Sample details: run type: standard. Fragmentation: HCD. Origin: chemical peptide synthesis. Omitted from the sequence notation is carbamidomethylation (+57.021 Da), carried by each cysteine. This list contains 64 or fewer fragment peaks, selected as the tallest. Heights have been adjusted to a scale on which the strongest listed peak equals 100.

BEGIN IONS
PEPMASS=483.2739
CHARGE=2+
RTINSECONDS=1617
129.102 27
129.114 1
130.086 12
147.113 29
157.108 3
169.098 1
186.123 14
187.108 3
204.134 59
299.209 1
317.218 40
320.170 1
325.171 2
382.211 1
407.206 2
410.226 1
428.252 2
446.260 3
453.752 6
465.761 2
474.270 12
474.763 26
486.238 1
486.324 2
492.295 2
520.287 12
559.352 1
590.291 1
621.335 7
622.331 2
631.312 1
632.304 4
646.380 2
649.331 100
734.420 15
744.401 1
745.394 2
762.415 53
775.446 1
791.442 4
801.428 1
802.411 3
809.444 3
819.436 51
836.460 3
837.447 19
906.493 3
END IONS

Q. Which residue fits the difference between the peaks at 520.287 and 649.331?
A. The spacing of 129.044 matches glutamate (E), whose residue mass is 129.043.

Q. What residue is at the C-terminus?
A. K, that is, lysine.

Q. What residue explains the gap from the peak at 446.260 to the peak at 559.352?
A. The separation is 113.092, consistent with leucine or isoleucine (L/I) at residue mass 113.084.

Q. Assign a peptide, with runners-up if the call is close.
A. RYSLELGK (prob. 0.99)

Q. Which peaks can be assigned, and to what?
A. 147.113 is y1, 204.134 is y2, 317.218 is y3, 446.260 is y4, 559.352 is y5, 646.380 is y6, 809.444 is y7, 320.170 is b2, 407.206 is b3, 520.287 is b4, 649.331 is b5, 325.171 is b5++, 762.415 is b6, 819.436 is b7, 410.226 is b7++, 129.102 is y1-H2O, 130.086 is y1-NH3, 186.123 is y2-H2O, 187.108 is y2-NH3, 299.209 is y3-H2O, 428.252 is y4-H2O, 791.442 is y7-H2O, 631.312 is b5-H2O, 632.304 is b5-NH3, 744.401 is b6-H2O, 745.394 is b6-NH3, 801.428 is b7-H2O, 802.411 is b7-NH3, 129.114 is a1, 492.295 is a4, 621.335 is a5, 734.420 is a6, 474.270 is p-H2O++, 474.763 is p-NH3++